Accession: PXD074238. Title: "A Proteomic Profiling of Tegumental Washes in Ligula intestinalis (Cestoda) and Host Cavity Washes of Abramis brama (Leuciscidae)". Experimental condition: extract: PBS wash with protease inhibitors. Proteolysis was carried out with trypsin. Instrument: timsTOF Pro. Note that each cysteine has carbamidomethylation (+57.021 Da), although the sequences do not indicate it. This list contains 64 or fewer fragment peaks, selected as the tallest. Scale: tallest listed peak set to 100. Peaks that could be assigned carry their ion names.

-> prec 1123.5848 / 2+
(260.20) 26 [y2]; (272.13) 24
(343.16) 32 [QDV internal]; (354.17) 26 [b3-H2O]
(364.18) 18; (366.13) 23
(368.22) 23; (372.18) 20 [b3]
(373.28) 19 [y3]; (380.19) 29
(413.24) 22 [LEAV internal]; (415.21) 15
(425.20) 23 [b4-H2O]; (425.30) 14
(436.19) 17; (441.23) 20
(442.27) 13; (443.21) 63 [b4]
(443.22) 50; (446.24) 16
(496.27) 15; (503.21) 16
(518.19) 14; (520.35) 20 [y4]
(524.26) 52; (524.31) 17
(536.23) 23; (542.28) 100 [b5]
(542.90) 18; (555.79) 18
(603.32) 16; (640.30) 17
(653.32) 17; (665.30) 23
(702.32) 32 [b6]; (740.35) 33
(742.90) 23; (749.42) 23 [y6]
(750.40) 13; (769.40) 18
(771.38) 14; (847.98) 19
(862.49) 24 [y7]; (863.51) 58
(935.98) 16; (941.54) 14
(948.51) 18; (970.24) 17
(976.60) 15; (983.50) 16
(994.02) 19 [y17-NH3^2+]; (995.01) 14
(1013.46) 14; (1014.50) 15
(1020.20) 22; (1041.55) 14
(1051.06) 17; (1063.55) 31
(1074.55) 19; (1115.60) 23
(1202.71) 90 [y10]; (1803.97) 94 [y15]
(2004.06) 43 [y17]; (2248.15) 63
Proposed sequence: ELEAVCQDVLNLLDNFLIK, confident, 99%
Monoisotopic mass: 2245.1664 Da | Precursor mass error: -5.1 ppm | Bonds covered: 11 of 18